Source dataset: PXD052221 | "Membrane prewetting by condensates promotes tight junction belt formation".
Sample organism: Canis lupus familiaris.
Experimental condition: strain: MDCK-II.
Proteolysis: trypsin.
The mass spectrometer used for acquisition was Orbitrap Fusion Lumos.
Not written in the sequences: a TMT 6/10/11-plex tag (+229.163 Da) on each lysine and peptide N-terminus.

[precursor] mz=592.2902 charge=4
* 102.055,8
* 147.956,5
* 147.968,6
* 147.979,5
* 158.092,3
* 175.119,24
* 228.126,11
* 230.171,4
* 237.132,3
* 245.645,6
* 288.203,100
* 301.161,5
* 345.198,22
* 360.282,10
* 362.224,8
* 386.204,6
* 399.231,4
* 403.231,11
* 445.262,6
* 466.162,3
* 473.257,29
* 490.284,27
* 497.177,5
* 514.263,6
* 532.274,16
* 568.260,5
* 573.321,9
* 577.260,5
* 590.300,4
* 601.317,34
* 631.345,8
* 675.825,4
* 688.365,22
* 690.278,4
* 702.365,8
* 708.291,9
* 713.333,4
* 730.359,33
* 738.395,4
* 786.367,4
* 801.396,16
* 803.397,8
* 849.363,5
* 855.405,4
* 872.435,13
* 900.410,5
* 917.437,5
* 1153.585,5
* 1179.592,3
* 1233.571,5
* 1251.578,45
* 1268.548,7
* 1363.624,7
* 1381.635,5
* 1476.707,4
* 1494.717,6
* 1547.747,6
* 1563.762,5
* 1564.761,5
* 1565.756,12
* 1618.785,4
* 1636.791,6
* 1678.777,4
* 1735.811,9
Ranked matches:
#1 DQQEAALLDVVNDGVEDLR and a calcium ion in place of two protons (+37.947 Da), position not fixed by the fragments (0.90)
Interpreted peaks: 175.119 y1; 288.203 y2; 403.231 y3; 532.274 y4; 631.345 y5; 688.365 y6; 803.397 y7; 917.437 y8; 1268.548 y11; 1381.635 y12; 1494.717 y13; 1565.756 y14; 1636.791 y15; 345.198 b1; 473.257 b2; 601.317 b3; 730.359 b4; 801.396 b5; 872.435 b6; 1251.578 b9; 1563.762 b12; 1678.777 b13; 1735.811 b14; 158.092 y1-NH3; 386.204 y3-NH3; 514.263 y4-H2O; 786.367 y7-NH3; 900.410 y8-NH3; 1363.624 y12-H2O; 1476.707 y13-H2O; 1547.747 y14-H2O; 1618.785 y15-H2O; 713.333 b4-NH3; 855.405 b6-NH3; 1233.571 b9-H2O; 445.262 a2; 573.321 a3; 702.365 a4; 466.162 int(D(ca)VVN); 102.055 immonium E; 230.171 intact tag; 1564.761 b12 13C